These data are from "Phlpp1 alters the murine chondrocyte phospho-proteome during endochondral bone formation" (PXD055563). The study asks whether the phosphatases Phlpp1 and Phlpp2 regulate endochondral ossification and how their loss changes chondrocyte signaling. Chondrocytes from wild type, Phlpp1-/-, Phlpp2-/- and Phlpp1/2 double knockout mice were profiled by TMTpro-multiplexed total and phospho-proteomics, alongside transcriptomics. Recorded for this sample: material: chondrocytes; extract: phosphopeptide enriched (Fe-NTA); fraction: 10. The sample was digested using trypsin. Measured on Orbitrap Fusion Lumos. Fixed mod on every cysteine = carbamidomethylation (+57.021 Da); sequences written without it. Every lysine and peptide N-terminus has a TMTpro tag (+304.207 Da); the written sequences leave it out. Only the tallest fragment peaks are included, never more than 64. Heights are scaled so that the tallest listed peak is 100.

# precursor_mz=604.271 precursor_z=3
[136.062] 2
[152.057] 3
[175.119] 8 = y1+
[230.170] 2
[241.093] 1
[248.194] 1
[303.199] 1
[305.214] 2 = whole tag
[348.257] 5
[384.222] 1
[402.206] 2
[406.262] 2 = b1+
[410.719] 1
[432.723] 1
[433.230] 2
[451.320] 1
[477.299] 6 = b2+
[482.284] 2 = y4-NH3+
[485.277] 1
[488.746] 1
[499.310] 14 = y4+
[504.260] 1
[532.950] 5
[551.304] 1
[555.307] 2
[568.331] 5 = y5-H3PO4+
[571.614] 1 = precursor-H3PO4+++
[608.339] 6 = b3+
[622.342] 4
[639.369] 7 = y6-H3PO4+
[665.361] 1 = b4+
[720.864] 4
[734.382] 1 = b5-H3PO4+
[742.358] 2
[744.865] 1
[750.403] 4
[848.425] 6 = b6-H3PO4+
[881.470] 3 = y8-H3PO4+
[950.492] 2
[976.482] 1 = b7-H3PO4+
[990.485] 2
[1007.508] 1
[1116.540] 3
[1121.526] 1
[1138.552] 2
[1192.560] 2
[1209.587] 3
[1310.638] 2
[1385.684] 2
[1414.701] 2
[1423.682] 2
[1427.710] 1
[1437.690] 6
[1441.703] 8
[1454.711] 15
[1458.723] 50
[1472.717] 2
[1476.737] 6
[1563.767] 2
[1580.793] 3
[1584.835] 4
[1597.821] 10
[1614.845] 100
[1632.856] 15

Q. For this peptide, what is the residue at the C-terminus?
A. Arginine, symbol R.

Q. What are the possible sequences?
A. TAMGS(ph)NQAS(ph)PARR, probability 99%

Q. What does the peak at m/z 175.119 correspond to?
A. The peak at m/z 175.119 is y1+: the last residue (R), charge 1+.